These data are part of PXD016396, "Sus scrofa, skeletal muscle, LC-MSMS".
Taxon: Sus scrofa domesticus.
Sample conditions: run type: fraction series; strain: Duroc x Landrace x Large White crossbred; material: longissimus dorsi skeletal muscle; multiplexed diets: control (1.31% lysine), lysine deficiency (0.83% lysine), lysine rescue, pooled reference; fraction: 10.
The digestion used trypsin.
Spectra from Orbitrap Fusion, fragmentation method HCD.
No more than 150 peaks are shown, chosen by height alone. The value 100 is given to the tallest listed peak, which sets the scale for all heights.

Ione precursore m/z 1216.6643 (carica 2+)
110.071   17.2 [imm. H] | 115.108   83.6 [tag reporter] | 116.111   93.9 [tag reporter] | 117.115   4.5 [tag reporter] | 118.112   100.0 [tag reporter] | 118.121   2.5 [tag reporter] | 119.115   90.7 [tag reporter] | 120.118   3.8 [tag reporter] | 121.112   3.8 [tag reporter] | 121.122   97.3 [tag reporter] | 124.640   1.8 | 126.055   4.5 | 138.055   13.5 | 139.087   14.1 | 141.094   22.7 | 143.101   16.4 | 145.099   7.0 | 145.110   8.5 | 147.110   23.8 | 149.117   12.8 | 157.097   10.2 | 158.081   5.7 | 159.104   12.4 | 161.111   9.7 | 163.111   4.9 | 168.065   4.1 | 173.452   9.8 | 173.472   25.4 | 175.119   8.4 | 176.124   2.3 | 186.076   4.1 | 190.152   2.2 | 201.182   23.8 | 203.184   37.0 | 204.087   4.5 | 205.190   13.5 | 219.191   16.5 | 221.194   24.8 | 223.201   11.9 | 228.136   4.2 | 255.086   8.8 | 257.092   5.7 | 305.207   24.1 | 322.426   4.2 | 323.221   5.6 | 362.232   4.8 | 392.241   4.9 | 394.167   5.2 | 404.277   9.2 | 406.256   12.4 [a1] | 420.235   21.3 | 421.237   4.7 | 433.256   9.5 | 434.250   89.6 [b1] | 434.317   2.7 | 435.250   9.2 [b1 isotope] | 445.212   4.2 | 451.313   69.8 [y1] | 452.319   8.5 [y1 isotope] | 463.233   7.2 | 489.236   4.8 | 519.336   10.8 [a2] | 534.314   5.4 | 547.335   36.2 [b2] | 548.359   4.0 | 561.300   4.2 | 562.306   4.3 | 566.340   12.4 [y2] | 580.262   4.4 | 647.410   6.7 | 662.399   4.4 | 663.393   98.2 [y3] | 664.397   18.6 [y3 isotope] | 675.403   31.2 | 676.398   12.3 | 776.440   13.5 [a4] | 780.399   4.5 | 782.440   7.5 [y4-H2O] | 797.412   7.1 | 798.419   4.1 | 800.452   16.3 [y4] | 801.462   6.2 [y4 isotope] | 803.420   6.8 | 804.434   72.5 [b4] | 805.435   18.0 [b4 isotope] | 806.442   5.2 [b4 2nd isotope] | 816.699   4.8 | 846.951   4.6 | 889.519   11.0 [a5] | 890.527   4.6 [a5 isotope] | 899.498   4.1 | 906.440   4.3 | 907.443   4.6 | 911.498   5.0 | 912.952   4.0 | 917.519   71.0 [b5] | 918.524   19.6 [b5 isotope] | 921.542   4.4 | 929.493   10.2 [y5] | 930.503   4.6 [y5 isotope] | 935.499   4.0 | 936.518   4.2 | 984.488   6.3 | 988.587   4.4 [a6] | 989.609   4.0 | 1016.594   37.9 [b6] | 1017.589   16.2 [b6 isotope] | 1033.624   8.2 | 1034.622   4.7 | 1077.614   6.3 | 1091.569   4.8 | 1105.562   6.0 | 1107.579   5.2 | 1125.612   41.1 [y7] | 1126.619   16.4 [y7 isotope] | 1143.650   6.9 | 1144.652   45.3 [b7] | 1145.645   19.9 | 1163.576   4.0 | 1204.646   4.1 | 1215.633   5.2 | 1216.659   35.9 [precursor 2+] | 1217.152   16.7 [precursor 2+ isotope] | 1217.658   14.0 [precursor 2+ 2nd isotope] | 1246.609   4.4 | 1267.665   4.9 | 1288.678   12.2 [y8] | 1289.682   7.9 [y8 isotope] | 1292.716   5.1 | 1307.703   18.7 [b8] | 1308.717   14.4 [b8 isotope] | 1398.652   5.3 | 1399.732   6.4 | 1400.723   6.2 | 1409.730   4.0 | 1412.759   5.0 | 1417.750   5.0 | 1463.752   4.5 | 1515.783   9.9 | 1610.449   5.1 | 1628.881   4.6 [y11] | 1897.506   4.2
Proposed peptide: [iTRAQ8plex]-ELQELVQYPVEHPDK[iTRAQ8plex] - 0.99
PTMs: an iTRAQ 8-plex tag on the N-terminus and an iTRAQ 8-plex tag on K15; Elemental formula: C96[13C]14H174N26[15N]2O33; Calculated mass: 2431.3208 Da; Error: -2.8 ppm; Backbone bonds with an ion: 12 of 14; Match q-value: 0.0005; Neutral mass: 2431.314 Da; Order taken from the database: Q3-E4, P9-V10